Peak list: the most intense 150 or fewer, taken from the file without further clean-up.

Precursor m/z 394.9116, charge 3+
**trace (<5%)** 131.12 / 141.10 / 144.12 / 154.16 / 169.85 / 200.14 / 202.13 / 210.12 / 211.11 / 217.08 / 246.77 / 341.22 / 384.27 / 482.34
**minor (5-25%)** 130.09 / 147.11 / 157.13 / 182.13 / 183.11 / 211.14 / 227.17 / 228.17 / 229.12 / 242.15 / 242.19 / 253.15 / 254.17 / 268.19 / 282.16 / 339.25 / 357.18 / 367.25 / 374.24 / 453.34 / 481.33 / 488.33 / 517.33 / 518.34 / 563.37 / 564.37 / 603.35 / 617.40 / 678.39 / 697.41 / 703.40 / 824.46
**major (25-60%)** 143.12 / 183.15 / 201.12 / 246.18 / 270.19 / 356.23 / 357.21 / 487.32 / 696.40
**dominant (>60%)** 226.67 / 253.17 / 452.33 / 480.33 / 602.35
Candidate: LRPLTDLQVK
Confidence: confident, 99%
Competing matches: n/a
PTMs: none
Elemental formula: C53H95N15O15
Matched intensity: 78%
Bond coverage: 8 of 9
Protein: Titin (Ttn, A2ASS6)
Protein positions: 14166-14175
Neutral mass: 1181.713 Da
Stretches of unproven order: L1-R2
Assigned peaks: 130.09 = y1-NH3; 147.11 = y1; 183.15 = internal PL-CO; 201.12 = internal DL-CO; 202.13 = internal DL-CO+i; 211.14 = internal PL; 217.08 = internal TD; 228.17 = y2-H2O; 229.12 = internal DL; 242.15 = internal LQ; 246.18 = y2; 253.17 = b2-NH3; 254.17 = b2-NH3+i; 270.19 = b2; 339.25 = a3; 341.22 = internal LQV; 356.23 = y3-H2O; 357.18 = internal DLQ; 357.21 = y3-NH3; 367.25 = b3; 374.24 = y3; 452.33 = a4; 453.34 = a4+i; 480.33 = b4; 481.33 = b4+i; 482.34 = b4+2i; 487.32 = y4; 488.33 = y4+i; 563.37 = b5-H2O; 602.35 = y5; 603.35 = y5+i; 678.39 = b6-H2O; 696.40 = b6; 697.41 = b6+i; 703.40 = y6

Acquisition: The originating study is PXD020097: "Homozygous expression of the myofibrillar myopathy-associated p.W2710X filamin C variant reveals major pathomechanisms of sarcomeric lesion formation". The sample derives from Mus musculus. Sample conditions: material: soleus muscle fiber sarcoplasm, laser-microdissected; extract: tryptic digest. The sample was digested using trypsin. The instrument was Q Exactive.